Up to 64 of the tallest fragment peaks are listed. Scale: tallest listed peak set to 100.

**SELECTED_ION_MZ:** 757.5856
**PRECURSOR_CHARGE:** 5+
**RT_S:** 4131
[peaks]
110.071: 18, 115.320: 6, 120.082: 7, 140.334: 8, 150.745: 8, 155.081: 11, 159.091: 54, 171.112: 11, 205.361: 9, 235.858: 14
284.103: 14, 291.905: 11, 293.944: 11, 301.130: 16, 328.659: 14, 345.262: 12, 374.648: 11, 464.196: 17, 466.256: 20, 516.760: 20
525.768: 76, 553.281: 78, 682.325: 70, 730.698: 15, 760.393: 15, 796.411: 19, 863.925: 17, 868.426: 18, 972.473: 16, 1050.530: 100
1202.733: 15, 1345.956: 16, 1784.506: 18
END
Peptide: WNYIYDKLSVHVTALTHM(ox)PTFSIPGTLESGHPR
Estimated probability: 0.55
Not ruled out: another sequence or form (prob. 0.45)
Observed mass: 3782.892 Da
Assigned peaks: y4 (466.26); y5 (553.28); y6 (682.33); y10 (1050.53); y10++ (525.77); b2 (301.13); b3 (464.20); b20+++ (796.41); y10-H2O++ (516.76); b2-NH3 (284.10); PG internal (155.08); Imm-H (110.07); Imm-F (120.08); Imm-W (159.09)

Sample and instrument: The biological material was derived from Homo sapiens. Enzyme: trypsin. Spectra were acquired by HCD fragmentation.